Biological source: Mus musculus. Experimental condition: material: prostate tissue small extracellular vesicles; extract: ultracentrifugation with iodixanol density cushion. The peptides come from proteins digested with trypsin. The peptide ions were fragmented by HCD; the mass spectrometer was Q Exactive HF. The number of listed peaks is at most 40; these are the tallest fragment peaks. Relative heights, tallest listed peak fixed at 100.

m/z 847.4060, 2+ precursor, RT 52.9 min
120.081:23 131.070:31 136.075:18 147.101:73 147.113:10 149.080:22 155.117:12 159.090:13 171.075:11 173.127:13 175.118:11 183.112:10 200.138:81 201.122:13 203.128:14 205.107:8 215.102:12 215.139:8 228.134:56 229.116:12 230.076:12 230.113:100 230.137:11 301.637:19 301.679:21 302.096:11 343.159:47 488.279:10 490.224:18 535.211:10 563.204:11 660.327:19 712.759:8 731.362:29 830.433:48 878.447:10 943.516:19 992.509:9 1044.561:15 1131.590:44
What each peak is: 175.118 -> y(1) +R; 490.224 -> y(4) +EEG; 660.327 -> y(6) +AV; 731.362 -> y(7) +A; 830.433 -> y(8) +V; 943.516 -> y(9) +I; 1044.561 -> y(10) +T; 1131.590 -> y(11) +S; 302.096 -> b(3) +ADD; 563.204 -> b(5) +NF; 535.211 -> a(5); 120.081 -> F immonium
Ranking:
1. ADDNFSTIVAAVEEGR | very strong
Modifications: none
Formula: C71H112N20O28
Theoretical neutral mass: 1692.7955 Da
Precursor error: +1.2 ppm
Bond coverage: 9 of 15
Termini: one end was not made by the enzyme
Residues whose order the peaks leave open: A1-D3, N4-F5, A11-V12, E13-G15